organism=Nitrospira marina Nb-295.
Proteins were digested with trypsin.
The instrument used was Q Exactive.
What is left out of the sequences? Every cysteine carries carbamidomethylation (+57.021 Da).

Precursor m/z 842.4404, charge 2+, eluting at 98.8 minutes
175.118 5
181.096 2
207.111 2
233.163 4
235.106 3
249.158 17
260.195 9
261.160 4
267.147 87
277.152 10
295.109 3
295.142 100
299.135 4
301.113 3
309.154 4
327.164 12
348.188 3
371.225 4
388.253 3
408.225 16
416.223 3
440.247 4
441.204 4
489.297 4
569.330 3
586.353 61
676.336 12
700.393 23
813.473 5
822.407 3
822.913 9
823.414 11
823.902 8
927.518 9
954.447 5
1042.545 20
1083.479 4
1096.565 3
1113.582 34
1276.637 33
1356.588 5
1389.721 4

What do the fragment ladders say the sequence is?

From precursor m/z 842.4404 and charge 2+, the neutral mass comes to 1682.866 Da.

y series from the C-terminal end, starting value H2O + H+ (19.018):
y2 260.195: +241.177 = possibly K + L/I (order not shown)
y3 388.253: +128.058 = Q
y4 489.297: +101.044 = T
y5 586.353: +97.056 = P
y6 700.393: +114.040 = N
y7 813.473: +113.080 = L/I
y8 927.518: +114.045 = N
y9 1042.545: +115.027 = D
y10 1113.582: +71.037 = A
y11 1276.637: +163.055 = Y
y12 1389.721: +113.084 = L/I
The last y ion falls 294.15 short of MH+, which corresponds to a gap consistent with F + F

b ladder from the N-terminus, baseline proton = 1.007:
b2 295.142: +294.135 = a gap consistent with F + F
b3 408.225: +113.083 = L/I

Combined: [294.135 Da]LYADNLNPTQ[241.177 Da]. These steps give only the mass of each gap. Leu and Ile weigh the same, so both are written L.

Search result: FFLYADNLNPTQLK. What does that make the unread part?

FF accounts for the 294.135 gap (calc. 294.137).
LK accounts for the 241.177 gap (calc. 241.179).
Peptide mass: 1682.867 Da (calculated).

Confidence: very strong
Identified fragments:
- y2, 260.20
- y3, 388.25
- y4, 489.30
- y5, 586.35
- y6, 700.39
- y7, 813.47
- y8, 927.52
- y9, 1042.55
- y10, 1113.58
- y11, 1276.64
- y12, 1389.72
- b2, 295.14
- b3, 408.23
- y3-NH3, 371.23
- y5-NH3, 569.33
- y10-NH3, 1096.57
- a2, 267.15
- internal YA-CO, 207.11
- internal FL-CO, 233.16
- internal YA, 235.11
- internal LY-CO, 249.16
- internal FL, 261.16
- internal LY, 277.15
- internal ADN, 301.11
- internal PTQ-H2O, 309.15
- internal PTQ, 327.16
- internal LYA, 348.19
- internal PTQL, 440.25
- internal NPTQ, 441.20